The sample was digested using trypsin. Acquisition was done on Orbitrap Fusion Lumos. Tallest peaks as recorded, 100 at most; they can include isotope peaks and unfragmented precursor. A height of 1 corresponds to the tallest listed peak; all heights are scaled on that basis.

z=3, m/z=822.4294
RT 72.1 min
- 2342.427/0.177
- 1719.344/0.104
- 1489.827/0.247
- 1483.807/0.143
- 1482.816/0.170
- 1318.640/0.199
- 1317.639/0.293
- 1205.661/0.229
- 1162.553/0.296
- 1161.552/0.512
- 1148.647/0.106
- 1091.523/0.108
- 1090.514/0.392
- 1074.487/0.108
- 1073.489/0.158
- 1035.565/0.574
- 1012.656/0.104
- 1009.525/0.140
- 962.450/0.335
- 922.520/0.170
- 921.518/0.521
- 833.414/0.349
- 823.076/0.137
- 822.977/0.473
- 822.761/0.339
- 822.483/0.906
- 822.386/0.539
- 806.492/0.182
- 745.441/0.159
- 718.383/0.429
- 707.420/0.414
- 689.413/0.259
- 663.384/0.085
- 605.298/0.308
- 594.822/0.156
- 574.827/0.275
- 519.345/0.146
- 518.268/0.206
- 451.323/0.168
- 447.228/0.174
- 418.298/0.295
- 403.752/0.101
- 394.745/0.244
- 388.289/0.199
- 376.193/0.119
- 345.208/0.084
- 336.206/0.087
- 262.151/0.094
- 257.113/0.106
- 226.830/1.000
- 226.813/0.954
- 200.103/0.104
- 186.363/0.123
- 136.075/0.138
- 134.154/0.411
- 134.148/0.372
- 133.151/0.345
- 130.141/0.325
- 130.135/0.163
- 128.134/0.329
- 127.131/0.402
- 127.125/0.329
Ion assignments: 262.15 y2+, 376.19 y3+, 447.23 y4+, 518.27 y5+, 605.30 y6+, 718.38 y7+, 833.41 y8+, 962.45 y9+, 1090.51 y10+, 1161.55 y11+, 1317.64 y13+, 418.30 b1+, 519.35 b2+, 707.42 b4+, 806.49 b5+, 921.52 b6+, 1035.57 b7+, 1148.65 b8+, 1205.66 b9+, 1073.49 y10-NH3+, 689.41 b4-H2O+, 200.10 int(AQ), 127.13 reporter ion, 127.13 reporter ion, 128.13 reporter ion, 130.14 reporter ion, 130.14 reporter ion, 133.15 reporter ion, 134.15 reporter ion, 134.15 reporter ion, 922.52 b6+ M+1, 1074.49 y10-NH3+ M+1, 1091.52 y10+ M+1, 1162.55 y11+ M+1, 1318.64 y13+ M+1
Call: (+304.21)-LTSTVDNLGVAQEN(+0.98)LSAANSR [0.99]
Mods: a TMTpro tag on the N-terminus and deamidation on N14 | Monoisotopic mass: 2464.2730 Da | Mass error: -2.7 ppm | Explained intensity: 57%